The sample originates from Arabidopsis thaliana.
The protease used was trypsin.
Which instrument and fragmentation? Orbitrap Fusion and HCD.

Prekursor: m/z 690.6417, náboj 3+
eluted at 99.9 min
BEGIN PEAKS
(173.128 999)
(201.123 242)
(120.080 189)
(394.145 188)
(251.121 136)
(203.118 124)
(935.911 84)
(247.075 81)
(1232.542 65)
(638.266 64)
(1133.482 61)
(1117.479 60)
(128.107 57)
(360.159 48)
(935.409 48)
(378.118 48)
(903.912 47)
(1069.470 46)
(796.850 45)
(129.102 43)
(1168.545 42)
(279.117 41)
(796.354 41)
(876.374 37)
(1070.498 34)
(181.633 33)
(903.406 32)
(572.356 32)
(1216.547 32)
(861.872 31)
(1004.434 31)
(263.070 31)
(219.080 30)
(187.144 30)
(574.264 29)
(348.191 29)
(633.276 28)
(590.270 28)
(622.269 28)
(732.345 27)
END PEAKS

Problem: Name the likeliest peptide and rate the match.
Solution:
#1 TVFMDMLVEQTHHM[+15.9949]STF: 0.90
#2 TVFMDMLVEQTHH[+15.9949]MSTF: 0.05
The peaks do not settle the modification site.

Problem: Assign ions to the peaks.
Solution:
* 120.080 = immonium F
* 173.128 = a2
* 201.123 = b2
* 219.080 = MD-CO internal
* 247.075 = MD internal
* 251.121 = FM-CO internal
* 279.117 = FM internal
* 348.191 = b3
* 360.159 = DML internal
* 378.118 = MDM internal
* 394.145 = FMD internal
* 574.264 = y5-CH4SO
* 638.266 = y5
* 796.354 = y13^2
* 796.850 = y13^2 iso1
* 861.872 = y14^2
* 876.374 = y7
* 903.406 = y15-CH4SO^2
* 903.912 = y15-CH4SO^2 iso1
* 935.409 = y15^2
* 935.911 = y15^2 iso1
* 1004.434 = y8
* 1069.470 = y9-CH4SO
* 1133.482 = y9
* 1168.545 = y10-CH4SO
* 1232.542 = y10

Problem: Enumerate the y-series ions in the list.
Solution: y5, y7, y8, y9, y10, y13, y14 and y15.

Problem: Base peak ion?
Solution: m/z 173.128 corresponds to a2, i.e. the first 2 residues (TV), charge 1+, minus CO.

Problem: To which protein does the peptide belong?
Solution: 110 kDa U5 small nuclear ribonucleoprotein component CLO (CLO, Q9LNC5), residues 152 to 168 (not unique: other genes encoding it, 4).

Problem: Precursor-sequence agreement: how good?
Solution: The calculated m/z comes out at 690.6425, for an error of -1.2 ppm.